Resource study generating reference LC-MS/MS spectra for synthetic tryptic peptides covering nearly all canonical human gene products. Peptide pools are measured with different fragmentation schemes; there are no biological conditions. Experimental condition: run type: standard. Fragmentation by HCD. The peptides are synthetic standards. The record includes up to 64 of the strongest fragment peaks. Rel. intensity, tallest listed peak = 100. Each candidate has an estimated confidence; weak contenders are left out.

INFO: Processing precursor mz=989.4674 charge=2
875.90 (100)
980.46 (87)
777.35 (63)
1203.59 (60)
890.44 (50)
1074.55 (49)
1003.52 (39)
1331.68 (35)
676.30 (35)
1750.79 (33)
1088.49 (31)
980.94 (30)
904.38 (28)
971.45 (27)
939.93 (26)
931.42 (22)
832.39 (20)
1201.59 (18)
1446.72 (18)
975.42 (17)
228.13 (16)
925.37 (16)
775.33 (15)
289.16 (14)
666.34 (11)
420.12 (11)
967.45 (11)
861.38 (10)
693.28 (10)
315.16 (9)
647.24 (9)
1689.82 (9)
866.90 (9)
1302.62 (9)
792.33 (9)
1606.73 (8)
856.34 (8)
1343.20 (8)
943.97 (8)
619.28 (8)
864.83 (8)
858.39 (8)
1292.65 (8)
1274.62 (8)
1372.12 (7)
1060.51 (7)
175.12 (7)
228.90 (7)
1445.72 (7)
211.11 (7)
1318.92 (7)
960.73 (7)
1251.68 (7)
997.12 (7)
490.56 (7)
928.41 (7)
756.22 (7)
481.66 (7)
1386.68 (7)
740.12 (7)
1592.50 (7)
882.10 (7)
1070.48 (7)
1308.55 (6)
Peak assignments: 175.12 y1 +R | 289.16 y2 +N | 619.28 y6 | 676.30 y7 +G | 777.35 y8 +T | 890.44 y9 +L | 1003.52 y10 +L | 1074.55 y11 +A | 1203.59 y12 +E | 1331.68 y13 +K | 666.34 y13++ | 1446.72 y14 +D | 1606.73 y15 +C(cam) | 832.39 y16++ +G | 1750.79 y17 +S | 875.90 y17++ | 939.93 y18++ +Q | 228.13 b2 +VQ | 315.16 b3 +S | 647.24 b6 +GC(cam)D | 775.33 b7 +K | 904.38 b8 +E | 975.42 b9 +A | 1088.49 b10 +L | 1201.59 b11 +L | 1302.62 b12 +T | 866.90 y17-H2O++ | 931.42 y18-NH3++ | 211.11 b2-NH3 | 1070.48 b10-H2O | 1060.51 a10 | 980.46 precursor-H2O++ | 980.94 precursor-NH3++ | 420.12 SGC(cam)D internal
Possible peptides:
1. VQSGC(cam)DKEALLTGGGSENR (0.99)
Modified residues: carbamidomethylation on C5
Chemical formula: C78H132N26O32S
Share of listed intensity explained: 78%
Bond coverage: 15 of 18
Observed mass: 1976.920 Da
Residues the ladder does not order: G14-E17